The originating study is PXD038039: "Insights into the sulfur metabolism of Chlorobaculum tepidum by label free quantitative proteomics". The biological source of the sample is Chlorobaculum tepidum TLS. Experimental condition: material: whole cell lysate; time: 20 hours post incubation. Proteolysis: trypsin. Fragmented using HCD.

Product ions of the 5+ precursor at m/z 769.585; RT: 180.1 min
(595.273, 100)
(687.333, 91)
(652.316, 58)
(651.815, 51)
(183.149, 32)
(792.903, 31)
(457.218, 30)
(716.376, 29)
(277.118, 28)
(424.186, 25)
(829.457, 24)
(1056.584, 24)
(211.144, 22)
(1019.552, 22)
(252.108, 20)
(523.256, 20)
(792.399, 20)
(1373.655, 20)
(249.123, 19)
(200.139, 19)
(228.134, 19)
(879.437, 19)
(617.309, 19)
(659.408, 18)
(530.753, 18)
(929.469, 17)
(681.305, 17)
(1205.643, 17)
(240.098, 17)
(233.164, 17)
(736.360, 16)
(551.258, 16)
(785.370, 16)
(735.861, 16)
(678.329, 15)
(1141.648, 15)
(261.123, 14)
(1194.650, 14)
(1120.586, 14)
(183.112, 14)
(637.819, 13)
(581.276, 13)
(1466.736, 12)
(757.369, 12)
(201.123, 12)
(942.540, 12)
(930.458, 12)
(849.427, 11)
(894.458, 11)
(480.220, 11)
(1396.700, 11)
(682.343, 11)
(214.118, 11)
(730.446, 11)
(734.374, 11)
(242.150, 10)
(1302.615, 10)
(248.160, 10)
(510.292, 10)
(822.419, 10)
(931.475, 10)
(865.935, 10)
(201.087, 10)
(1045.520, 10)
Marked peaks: 681.305 -> y5, 1120.586 -> y9, 822.419 -> y14 2+, 879.437 -> y15 2+ +N, 252.108 -> b2 +HN, 480.220 -> b4 +EV, 551.258 -> b5 +A, 785.370 -> b7 +PH, 457.218 -> b8 2+ +Q, 530.753 -> b9 2+ +F, 595.273 -> b10 2+ +E, 1302.615 -> b11 +I, 651.815 -> b11 2+, 1373.655 -> b12 +A, 687.333 -> b12 2+, 735.861 -> b13 2+ +P, 792.399 -> b14 2+ +I, 865.935 -> b15 2+ +F, 930.458 -> b16 2+ +E, 617.309 -> y5-CH4SO, 716.376 -> y6-CH4SO, 829.457 -> y7-CH4SO, 942.540 -> y8-CH4SO, 1056.584 -> y9-CH4SO, 1466.736 -> y13-CH4SO, 678.329 -> b12-H2O 2+, 757.369 -> a7, 183.149 -> internal PI-CO, 200.139 -> internal QV-CO, 211.144 -> internal PI, 214.118 -> internal VN, 228.134 -> internal QV, 249.123 -> internal FE-CO, 277.118 -> internal FE, 652.316 -> b11 2+ iso1, 736.360 -> b13 2+ iso1, 792.903 -> b14 2+ iso1
ID: HNEVAPHQFEIAPIFEQVNLASDHNLLVMEVM(ox)R (55%) / HNEVAPHQFEIAPIFEQVNLASDHNLLVM(ox)EVMR (45%)
Positional isomers that this scan does not fully resolve.
From protein: Glutamine synthetase (glnA, Q8KCK4) | Protein positions: 271-303 | Protein's organism: Chlorobaculum tepidum